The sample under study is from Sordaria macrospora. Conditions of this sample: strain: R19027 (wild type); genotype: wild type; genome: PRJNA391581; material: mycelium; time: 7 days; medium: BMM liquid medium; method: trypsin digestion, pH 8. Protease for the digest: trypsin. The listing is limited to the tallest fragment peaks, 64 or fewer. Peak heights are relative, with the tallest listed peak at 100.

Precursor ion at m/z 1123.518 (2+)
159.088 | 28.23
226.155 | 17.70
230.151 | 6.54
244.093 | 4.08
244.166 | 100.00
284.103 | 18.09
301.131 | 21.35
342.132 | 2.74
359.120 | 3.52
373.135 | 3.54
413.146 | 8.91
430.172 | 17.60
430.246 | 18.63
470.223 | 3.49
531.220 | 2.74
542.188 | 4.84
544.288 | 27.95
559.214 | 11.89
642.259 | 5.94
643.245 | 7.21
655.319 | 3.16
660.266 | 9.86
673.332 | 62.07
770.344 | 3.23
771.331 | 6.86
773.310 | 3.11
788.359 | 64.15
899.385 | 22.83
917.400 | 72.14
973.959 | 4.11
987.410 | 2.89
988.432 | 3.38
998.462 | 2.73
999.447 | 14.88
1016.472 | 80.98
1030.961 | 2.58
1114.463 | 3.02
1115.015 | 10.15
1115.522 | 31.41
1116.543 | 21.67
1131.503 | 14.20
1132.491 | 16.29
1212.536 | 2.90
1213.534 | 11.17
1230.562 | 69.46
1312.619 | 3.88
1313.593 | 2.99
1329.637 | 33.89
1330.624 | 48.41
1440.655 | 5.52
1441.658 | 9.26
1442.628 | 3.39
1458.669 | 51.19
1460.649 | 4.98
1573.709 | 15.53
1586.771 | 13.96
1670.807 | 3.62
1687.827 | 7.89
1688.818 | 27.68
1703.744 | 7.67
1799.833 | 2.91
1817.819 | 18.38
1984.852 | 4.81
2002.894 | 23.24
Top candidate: WNEETKEVDVVEN(deam)ENWPK (prob. 0.95)
Monoisotopic mass: 2245.0175 Da
Explained intensity: 79%
Backbone bonds with an ion: 15 of 17
Protein's organism: Sordaria macrospora
Precursor neutral mass: 2245.021 Da
Peaks accounted for: 244.166: y2; 1016.472: b8; 917.400: b7; 1230.562: b10; 788.359: b6; 673.332: y5; 1458.669: b12; 1329.637: b11; 544.288: y4; 2002.894: b16; 899.385: b7-H2O; 301.131: b2; 430.246: y3; 284.103: b2-NH3; 226.155: y2-H2O; 430.172: b3; 1573.709: b13; 999.447: b8-NH3; 1131.503: b9; 1586.771: y13; 559.214: b4; 1213.534: b10-NH3; 1115.015: p-NH3^2+; 660.266: b5; 1441.658: b12-NH3; 413.146: b3-NH3; 1687.827: y14; 643.245: b5-NH3; 771.331: b6-NH3; 230.151: internal-TK; 642.259: b5-H2O; 1440.655: b12-H2O; 542.188: b4-NH3; 1984.852: b16-H2O; 244.093: internal-NE; 1312.619: b11-NH3; 1670.807: y14-NH3; 373.135: internal-NEE; 359.120: internal-N(deam)EN; 770.344: b6-H2O; 655.319: y5-H2O; 1114.463: b9-NH3; 1799.833: y15-NH3; 531.220: a4; 998.462: b8-H2O